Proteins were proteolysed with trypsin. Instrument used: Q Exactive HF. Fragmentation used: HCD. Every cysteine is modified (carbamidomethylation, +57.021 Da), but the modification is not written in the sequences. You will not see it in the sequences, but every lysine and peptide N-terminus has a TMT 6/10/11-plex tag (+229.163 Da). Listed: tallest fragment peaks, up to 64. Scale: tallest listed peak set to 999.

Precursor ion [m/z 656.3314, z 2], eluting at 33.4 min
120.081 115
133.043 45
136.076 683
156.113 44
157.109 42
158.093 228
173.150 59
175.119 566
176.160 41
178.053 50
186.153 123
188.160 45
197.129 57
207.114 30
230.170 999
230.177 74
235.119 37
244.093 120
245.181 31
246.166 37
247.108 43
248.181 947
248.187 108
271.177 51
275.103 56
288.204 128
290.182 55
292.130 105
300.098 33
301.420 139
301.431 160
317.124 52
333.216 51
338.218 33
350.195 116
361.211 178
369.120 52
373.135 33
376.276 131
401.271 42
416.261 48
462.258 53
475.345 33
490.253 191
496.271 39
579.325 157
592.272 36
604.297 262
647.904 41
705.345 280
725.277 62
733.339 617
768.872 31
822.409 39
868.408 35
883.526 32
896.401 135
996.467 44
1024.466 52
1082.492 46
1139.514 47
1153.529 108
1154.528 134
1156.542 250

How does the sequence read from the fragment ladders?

Since the precursor at m/z 656.3314 has charge 2+, its neutral mass is 1310.648 Da.

y-ion ladder, read starting at the C-terminus, from H2O plus a proton (19.018):
y1 175.119: +156.101 = R
y2 288.204: +113.085 = L/I
y3 416.261: +128.057 = Q
y4 579.325: +163.064 = Y
y6 822.409: +243.084 = a gap that fits D + Q, or E + N, or G + W (order open)
Last y ion to whole peptide (MH+): 489.25 = a gap that fits E + M, after taking off the terminal +229.16 (order open)

Starting from a proton (1.007), the b series reads from the N-terminus:
b1 361.211: +360.204 = M with the terminal +229.16
b2 490.253: +129.042 = E
b3 604.297: +114.044 = N
b4 733.339: +129.042 = E
b5 896.401: +163.062 = Y
b6 1024.466: +128.065 = Q
The gap from the last b ion to the whole peptide (MH+, less water) is 269.18, which corresponds to a gap that fits L/I + R (order open)

Peptide matched to the spectrum: MENEYQLR, computed mass 1310.649 Da. These steps cannot tell L from I.

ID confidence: 99%
Ions assigned: 175.119 y(1) | 288.204 y(2) | 416.261 y(3) | 579.325 y(4) | 822.409 y(6) | 361.211 b(1) | 490.253 b(2) | 604.297 b(3) | 733.339 b(4) | 896.401 b(5) | 1024.466 b(6) | 157.109 y(1)-H2O | 158.093 y(1)-NH3 | 271.177 y(2)-NH3 | 333.216 a(1) | 462.258 a(2) | 705.345 a(4) | 868.408 a(5) | 996.467 a(6) | 373.135 ENE internal | 136.076 Y immonium | 230.170 whole tag